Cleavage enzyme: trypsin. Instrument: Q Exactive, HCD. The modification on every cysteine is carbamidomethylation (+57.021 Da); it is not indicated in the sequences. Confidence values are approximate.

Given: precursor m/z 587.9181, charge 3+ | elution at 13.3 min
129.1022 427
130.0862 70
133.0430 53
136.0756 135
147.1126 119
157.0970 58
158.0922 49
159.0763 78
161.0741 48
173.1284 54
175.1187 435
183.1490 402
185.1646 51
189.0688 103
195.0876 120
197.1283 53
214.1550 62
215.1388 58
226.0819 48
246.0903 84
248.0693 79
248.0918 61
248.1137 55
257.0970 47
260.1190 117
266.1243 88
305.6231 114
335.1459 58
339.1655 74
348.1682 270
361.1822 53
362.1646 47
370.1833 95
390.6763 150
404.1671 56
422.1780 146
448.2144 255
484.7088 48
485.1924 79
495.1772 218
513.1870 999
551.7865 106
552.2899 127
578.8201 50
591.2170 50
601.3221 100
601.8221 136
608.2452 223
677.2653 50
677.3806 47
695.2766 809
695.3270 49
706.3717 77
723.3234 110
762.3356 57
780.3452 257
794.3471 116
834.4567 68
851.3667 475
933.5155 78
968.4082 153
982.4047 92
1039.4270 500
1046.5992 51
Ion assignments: 175.1187 -> y1, 361.1822 -> y3, 448.2144 -> y4, 608.2452 -> y5, 695.2766 -> y6, 794.3471 -> y7, 851.3667 -> y8, 982.4047 -> y9, 1039.4270 -> y10, 195.0876 -> b2, 266.1243 -> b3, 513.1870 -> b5, 257.0970 -> b5++, 305.6231 -> b6++, 723.3234 -> b7, 362.1646 -> b7++, 780.3452 -> b8, 390.6763 -> b8++, 968.4082 -> b10, 484.7088 -> b10++, 158.0922 -> y1-NH3, 591.2170 -> y5-NH3, 677.2653 -> y6-H2O, 248.1137 -> b3-H2O, 335.1459 -> b4-H2O, 495.1772 -> b5-H2O, 248.0918 -> b5-H2O++, 762.3356 -> b8-H2O, 485.1924 -> a5, 695.3270 -> a7, 129.1022 -> int. GV-CO, 157.0970 -> int. GV, 159.0763 -> int. AS, 161.0741 -> int. GM-CO, 189.0688 -> int. GM, 246.0903 -> int. GMG, 248.0693 -> int. SC, 133.0430 -> imm C(cam)
Best match: HGASCPIGMGVSCSADR - 90%
PTMs: only the fixed ones | Elemental formula: C68H112N24O25S3 | Calculated mass: 1760.7393 Da | Precursor mass error: -3.8 ppm | Cleavages seen: 13 of 16